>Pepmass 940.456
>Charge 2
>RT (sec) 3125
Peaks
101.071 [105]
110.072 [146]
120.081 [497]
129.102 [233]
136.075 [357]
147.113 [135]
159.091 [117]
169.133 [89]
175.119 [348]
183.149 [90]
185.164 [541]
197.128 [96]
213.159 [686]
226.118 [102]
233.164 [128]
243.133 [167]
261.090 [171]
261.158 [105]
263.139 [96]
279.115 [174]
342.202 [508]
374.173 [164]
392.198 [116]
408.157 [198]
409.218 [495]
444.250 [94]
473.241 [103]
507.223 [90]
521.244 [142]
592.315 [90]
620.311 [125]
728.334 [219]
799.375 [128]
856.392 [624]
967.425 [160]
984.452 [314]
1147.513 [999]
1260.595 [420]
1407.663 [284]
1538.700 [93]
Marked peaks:
175.119  y1+
409.218  y3+
728.334  y6+
799.375  y7+
856.392  y8+
984.452  y9+
1147.513  y10+
1260.595  y11+
1407.663  y12+
1538.700  y13+
213.159  b2+
342.202  b3+
473.241  b4+
620.311  b5+
507.223  y4-NH3+
967.425  y9-NH3+
185.164  a2+
592.315  a5+
233.164  FI-CO internal
243.133  LE internal
261.090  EM internal
261.158  FI internal
279.115  MF internal
374.173  LEM internal
392.198  MFI internal
408.157  EMF internal
521.244  LEMF internal
101.071  Q immonium
120.081  F immonium
136.075  Y immonium
Likeliest peptide: VLEMFIYQGAGFDYAR (confident, 99%)
Elemental formula: C88H126N20O24S; Intensity explained: 88%; Cleavages seen: 11 of 15; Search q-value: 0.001; Source protein: Molecular chaperone HtpG (PCOR1329_LOCUS49356, A0ABN9UKI9); Measured neutral mass: 1878.897 Da

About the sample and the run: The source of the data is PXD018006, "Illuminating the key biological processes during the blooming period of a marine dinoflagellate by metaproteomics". Taxonomy: Prorocentrum donghaiense. Sample details: material: cells (field phytoplankton); setting: coastal sea, dinoflagellate bloom area; extract: tryptic peptides, high-pH reversed-phase fraction. Proteolysis: trypsin. Spectra were acquired by HCD fragmentation; the instrument was Q Exactive HF.